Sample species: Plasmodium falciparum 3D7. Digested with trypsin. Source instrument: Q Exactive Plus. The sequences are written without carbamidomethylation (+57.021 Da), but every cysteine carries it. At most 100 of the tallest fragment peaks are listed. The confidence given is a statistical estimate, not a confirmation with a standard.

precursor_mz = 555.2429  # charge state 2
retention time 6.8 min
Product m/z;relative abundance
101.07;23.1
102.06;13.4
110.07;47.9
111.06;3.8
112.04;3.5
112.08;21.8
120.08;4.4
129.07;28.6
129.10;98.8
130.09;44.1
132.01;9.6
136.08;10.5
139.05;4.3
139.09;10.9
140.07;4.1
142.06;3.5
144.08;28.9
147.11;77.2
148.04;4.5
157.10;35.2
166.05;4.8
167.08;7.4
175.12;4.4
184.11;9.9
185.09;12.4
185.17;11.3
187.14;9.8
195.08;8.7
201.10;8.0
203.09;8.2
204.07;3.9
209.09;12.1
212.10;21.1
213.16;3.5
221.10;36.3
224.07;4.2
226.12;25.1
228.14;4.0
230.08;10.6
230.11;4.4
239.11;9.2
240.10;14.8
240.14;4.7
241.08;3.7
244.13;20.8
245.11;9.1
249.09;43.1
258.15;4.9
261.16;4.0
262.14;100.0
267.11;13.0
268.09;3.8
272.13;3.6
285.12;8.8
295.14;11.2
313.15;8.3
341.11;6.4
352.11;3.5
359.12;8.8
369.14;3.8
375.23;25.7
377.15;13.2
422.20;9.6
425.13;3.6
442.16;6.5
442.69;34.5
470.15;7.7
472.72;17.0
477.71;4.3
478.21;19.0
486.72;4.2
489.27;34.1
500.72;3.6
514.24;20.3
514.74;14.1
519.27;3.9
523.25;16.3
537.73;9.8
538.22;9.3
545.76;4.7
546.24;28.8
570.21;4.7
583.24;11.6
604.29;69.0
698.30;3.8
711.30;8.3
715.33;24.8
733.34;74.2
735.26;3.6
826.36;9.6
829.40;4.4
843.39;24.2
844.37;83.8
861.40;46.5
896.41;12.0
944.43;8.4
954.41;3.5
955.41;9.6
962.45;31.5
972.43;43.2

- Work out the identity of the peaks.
  y_1-H2O = 129.10, y_1 = 147.11, y_6 = 733.34, y_5 = 604.29, y_1-NH3 = 130.09, y_4 = 489.27, precursor-H2O++ = 546.24, y_3 = 375.23, y_6-H2O = 715.33, immonium E = 102.06, b_3 = 377.15, b_2 = 230.08, immonium F = 120.08, b_6 = 735.26

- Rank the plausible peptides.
  DNFEDNEVK (99%)

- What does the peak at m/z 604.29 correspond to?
  What appears at m/z 604.29 is y_5, namely the last 5 residues (DNEVK), charge 1+.

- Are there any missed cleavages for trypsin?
  The peptide contains none.

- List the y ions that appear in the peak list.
  y1, y3, y4, y5 and y6.